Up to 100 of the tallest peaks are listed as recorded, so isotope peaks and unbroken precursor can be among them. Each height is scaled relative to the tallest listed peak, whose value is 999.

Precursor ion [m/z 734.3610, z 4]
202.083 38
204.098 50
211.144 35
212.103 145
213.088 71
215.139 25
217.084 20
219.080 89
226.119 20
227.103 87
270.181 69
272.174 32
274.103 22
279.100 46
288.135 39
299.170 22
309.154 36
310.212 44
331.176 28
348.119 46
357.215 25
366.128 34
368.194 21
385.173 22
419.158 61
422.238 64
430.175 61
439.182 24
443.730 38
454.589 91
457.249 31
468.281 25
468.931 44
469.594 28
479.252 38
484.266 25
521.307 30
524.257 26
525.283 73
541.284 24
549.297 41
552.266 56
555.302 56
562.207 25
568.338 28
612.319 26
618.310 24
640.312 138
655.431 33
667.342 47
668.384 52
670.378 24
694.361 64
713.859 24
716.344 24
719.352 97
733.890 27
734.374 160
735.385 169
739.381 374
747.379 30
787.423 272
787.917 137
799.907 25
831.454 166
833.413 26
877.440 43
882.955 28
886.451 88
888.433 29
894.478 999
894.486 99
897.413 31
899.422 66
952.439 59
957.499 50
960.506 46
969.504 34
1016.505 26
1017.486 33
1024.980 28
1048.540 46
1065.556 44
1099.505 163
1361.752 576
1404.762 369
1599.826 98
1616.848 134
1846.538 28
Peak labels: -
Rank 1: not identified
Observed mass: 2933.415 Da

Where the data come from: The sample was obtained from Pseudomonas aeruginosa BWHPSA046. The enzyme used for digestion was trypsin. Note that the instrument was Q Exactive Plus. These are deconvoluted peaks, so an ion of higher charge, the precursor included, can appear at its 1+ m/z.